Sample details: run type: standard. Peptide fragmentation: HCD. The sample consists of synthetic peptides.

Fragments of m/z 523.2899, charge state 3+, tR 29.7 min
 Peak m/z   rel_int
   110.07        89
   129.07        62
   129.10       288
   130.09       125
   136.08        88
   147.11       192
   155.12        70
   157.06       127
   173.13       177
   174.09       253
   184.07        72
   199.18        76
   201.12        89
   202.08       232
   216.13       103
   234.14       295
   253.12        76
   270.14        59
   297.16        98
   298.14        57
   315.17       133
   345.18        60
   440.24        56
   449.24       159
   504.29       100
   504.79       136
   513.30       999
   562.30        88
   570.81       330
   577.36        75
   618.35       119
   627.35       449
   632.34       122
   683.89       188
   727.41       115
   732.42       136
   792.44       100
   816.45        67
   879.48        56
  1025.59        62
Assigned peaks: y1 +K (147.11), y2 +S (234.14), y4 +SQ (449.24), y7 +LGI (732.42), y9 +HR (1025.59), y9++ (513.30), y10++ +D (570.81), y11++ +L (627.35), y12++ +L (683.89), y13++ +S (727.41), b2 +NS (202.08), b3 +L (315.17), y1-H2O (129.10), y1-NH3 (130.09), y2-H2O (216.13), y3-NH3 (345.18), y9-H2O++ (504.29), y9-NH3++ (504.79), y10-NH3++ (562.30), y11-H2O++ (618.35), b2-H2O (184.07), b3-H2O (297.16), b3-NH3 (298.14), a2 (174.09), int SL-CO (173.13), int SL (201.12), imm H (110.07)
Possible peptides:
* NSLLDHRLGISQSK (near certain)
Mods: none
Elemental formula: C66H114N22O22
Theoretical neutral mass: 1566.8478 Da
Error: +0.0 ppm
Bonds covered: 9 of 13
Precursor neutral mass: 1566.848 Da
Order taken from the database: H6-R7, L8-I10, S11-Q12